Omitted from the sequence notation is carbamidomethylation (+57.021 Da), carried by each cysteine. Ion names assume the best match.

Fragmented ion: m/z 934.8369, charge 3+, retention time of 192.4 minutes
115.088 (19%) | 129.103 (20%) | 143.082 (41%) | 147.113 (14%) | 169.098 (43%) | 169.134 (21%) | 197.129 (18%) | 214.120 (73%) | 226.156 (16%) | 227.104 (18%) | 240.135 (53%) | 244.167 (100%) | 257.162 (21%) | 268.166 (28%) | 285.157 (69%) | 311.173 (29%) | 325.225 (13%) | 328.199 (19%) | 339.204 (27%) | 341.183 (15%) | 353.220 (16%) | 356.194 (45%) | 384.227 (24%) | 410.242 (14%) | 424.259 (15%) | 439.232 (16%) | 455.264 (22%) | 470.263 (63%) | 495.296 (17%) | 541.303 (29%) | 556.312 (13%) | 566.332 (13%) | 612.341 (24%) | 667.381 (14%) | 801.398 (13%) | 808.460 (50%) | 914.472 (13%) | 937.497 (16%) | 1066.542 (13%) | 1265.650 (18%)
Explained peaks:
  147.113 y1
  244.167 y2
  470.263 y4
  541.303 y5
  612.341 y6
  808.460 y8
  937.497 y9
  1066.542 y10
  1265.650 y12
  143.082 b2
  214.120 b3
  285.157 b4
  356.194 b5
  455.264 b6
  556.312 b7
  129.103 y1-18
  226.156 y2-18
  115.088 a2
  257.162 a4
  328.199 a5
  169.098 int PA
  169.134 int PV-28
  197.129 int PV
  227.104 int EP
  240.135 int PAA
  268.166 int PVA
  339.204 int PVAA
  341.183 int TPAA
  353.220 int PAAI
  424.259 int PAAIA
  495.296 int PAAIAA
Candidate: AAAAAVTPAAIAAATTTLAQEEPVAAPEPK - 99%
Chemical formula: C123H204N32O42 | Monoisotopic mass: 2801.4811 Da | Precursor mass error: +2.8 ppm | Protein's organism: Homo sapiens | Measured neutral mass: 2801.489 Da | Order taken from the database: P8-L18, A19-Q20, P23-V24, P27-E28

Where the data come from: The sample originates from Homo sapiens. Recorded for this sample: strain: primary human umbilical vein endothelial cells (HUVEC); material: cells; extract: nuclear protein fraction; treatment: untreated control; method: Q Exactive, data-dependent label-free. Fragmentation mode: HCD.